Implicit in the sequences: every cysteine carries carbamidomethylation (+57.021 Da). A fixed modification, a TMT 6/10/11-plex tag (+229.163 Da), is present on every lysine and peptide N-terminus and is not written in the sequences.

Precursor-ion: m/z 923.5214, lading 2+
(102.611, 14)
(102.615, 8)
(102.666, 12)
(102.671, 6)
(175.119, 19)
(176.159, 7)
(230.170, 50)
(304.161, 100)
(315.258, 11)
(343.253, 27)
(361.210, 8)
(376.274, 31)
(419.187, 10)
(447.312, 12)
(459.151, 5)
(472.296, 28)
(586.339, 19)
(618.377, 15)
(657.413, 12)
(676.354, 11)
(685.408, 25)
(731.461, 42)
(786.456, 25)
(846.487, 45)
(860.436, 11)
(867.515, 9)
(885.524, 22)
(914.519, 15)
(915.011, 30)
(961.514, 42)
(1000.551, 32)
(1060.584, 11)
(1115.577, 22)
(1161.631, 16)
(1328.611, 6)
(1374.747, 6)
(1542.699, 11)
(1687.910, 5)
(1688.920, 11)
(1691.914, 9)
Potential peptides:
1) LENVTVN[Deamidated]DLGNAK (prob. 99%)
Elemental formula: C74[13C]8H138N18[15N]2O27
Monoisotopic mass: 1845.0249 Da
Mass error: +1.8 ppm
Cleavages seen: 11 of 12
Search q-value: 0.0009
Protein: Chaperonin GroEL (groL, A0A6P1ZMB9)
Location: 308-320
Species: Oceanidesulfovibrio marinus
Measured neutral mass: 1845.028 Da
Residues whose order the peaks leave open: G10-N11
Fragment matches: cleaved tag (230.17), a1 (315.26), b1 (343.25), y1 (376.27), y2 (447.31), b2 (472.30), b3 (586.34), y4 (618.38), a4 (657.41), b4 (685.41), y5 (731.46), b5 (786.46), y6 (846.49), b6-H2O (867.52), b6 (885.52), prec-H2O 2+ (914.52), prec-NH3 2+ (915.01), y7 (961.51), b7 (1000.55), y8 (1060.58), b8 (1115.58), y9 (1161.63), y11 (1374.75)

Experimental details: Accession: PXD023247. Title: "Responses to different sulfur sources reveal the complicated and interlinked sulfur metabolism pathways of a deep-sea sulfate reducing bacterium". In terms of species, the sample is from Oceanidesulfovibrio marinus. Experimental condition: run type: fraction series; strain: CS1; material: cells. The peptides come from proteins digested with trypsin. The measurements used Q Exactive Plus as the mass spectrometer and HCD for fragmentation.